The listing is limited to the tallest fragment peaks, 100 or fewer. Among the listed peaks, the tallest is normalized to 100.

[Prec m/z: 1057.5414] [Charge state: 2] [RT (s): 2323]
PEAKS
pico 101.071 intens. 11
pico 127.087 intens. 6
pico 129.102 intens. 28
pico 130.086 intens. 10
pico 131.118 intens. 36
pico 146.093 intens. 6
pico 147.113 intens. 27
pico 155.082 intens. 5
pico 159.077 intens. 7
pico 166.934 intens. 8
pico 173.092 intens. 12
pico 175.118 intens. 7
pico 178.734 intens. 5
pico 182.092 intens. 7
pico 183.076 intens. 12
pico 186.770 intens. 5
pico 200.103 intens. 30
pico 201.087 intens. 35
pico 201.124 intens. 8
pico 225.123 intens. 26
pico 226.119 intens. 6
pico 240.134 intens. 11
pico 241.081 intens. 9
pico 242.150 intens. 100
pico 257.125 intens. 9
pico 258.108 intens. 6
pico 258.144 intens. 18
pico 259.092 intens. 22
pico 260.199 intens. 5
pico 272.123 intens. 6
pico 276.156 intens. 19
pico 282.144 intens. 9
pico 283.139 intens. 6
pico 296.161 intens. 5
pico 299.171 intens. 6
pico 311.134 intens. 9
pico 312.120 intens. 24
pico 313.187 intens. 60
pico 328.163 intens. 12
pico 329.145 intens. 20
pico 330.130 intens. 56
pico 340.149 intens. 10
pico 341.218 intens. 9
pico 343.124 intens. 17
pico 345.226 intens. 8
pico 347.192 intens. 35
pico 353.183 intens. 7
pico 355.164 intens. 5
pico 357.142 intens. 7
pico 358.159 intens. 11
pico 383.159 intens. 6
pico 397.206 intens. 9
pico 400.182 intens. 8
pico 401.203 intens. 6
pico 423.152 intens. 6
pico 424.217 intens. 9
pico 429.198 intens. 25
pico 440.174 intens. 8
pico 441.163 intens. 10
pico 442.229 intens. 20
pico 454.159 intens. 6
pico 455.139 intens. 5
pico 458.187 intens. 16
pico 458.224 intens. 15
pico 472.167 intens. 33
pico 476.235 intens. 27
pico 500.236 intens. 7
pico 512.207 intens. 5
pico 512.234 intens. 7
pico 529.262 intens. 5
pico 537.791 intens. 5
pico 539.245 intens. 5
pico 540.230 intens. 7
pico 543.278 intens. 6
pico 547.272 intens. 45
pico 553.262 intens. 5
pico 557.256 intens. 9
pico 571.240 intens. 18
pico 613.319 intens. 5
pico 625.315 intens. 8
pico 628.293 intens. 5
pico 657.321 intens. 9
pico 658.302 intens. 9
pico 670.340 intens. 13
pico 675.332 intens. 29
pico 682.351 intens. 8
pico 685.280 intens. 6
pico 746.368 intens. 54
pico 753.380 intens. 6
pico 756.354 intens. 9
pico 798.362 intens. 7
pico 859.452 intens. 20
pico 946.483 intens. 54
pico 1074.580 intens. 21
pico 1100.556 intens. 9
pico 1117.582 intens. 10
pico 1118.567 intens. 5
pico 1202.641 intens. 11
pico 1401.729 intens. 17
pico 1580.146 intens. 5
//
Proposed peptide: LQAEEVAQQK[Carbamyl]SLAQAEAEK (prob. 99%)
Mods: carbamylation on K10 | Elemental formula: C88H148N26O34 | Calculated monoisotopic mass: 2113.0651 Da | Backbone bonds with an ion: 14 of 18 | Residues the ladder does not order: L1-Q2, E5-V6, A7-Q9
Fragment annotation: 147.11 -> y1+; 276.16 -> y2+; 347.19 -> y3+; 476.24 -> y4+; 547.27 -> y5+; 675.33 -> y6+; 746.37 -> y7+; 859.45 -> y8+; 946.48 -> y9+; 1117.58 -> y10+; 242.15 -> b2+; 313.19 -> b3+; 442.23 -> b4+; 670.34 -> b6+; 129.10 -> y1-H2O+; 130.09 -> y1-NH3+; 258.14 -> y2-H2O+; 458.22 -> y4-H2O+; 529.26 -> y5-H2O+; 657.32 -> y6-H2O+; 658.30 -> y6-NH3+; 1100.56 -> y10-NH3+; 225.12 -> b2-NH3+; 296.16 -> b3-NH3+; 424.22 -> b4-H2O+; 553.26 -> b5-H2O+; 173.09 -> internal AE-CO; 183.08 -> internal AE-H2O; 200.10 -> internal QA; 201.09 -> internal AE; 201.12 -> internal SL; 241.08 -> internal EE-H2O; 257.13 -> internal QQ; 259.09 -> internal EE; 272.12 -> internal AEA; 299.17 -> internal VAQ; 311.13 -> internal QAE-H2O; 312.12 -> internal AEE-H2O; 328.16 -> internal AQQ; 329.15 -> internal QAE; 330.13 -> internal AEE; 340.15 -> internal EEV-H2O; 358.16 -> internal EEV; 400.18 -> internal AQAE; 429.20 -> internal AEEV; 458.19 -> internal QAEE; 101.07 -> immonium Q

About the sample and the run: The origin of the sample is Homo sapiens. Experimental condition: clinical group: histologically normal; time: adult; material: CD4+ T cells; extract: SDS-PAGE gel protein fractionation; method: gel fractionation, LTQ Orbitrap Velos; fraction: 40. The digesting enzyme was trypsin. Fragmentation method: HCD.